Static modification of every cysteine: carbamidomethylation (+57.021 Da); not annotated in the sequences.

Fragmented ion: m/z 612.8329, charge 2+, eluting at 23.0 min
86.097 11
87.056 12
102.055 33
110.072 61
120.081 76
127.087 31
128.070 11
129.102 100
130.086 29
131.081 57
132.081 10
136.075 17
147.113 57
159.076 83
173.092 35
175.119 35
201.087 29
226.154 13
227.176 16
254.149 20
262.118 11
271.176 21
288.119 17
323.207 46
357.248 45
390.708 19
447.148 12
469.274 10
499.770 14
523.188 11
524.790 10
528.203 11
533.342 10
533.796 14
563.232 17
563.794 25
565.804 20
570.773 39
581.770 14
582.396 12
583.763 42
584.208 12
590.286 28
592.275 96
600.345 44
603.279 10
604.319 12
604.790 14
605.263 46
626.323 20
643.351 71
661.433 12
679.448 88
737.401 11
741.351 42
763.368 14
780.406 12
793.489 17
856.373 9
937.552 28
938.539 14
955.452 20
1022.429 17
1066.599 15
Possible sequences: {"SAEGSNPPKPLK": "99%"}
PTMs: none | Molecular formula: C53H89N15O18 | Calculated mass: 1223.6510 Da | Share of listed intensity explained: 40% | Cleavages seen: 7 of 11 | Taxon: Homo sapiens | Observed mass: 1223.651 Da
Explained peaks: 147.113 = y1, 357.248 = y3, 582.396 = y5, 679.448 = y6, 793.489 = y7, 937.552 = y9, 469.274 = y9++, 1066.599 = y10, 533.796 = y10++, 159.076 = b2, 288.119 = b3, 129.102 = y1-H2O, 130.086 = y1-NH3, 524.790 = y10-H2O++, 528.203 = b6-H2O, 131.081 = a2, 604.319 = p-NH3++, 323.207 = int. PPK, 533.342 = int. PPKPL, 86.097 = immonium L/I, 87.056 = immonium N, 102.055 = immonium E

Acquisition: The sample material stems from Homo sapiens. Experimental condition: strain: LoVo. Protein digestion was performed with trypsin. Acquired with HCD fragmentation.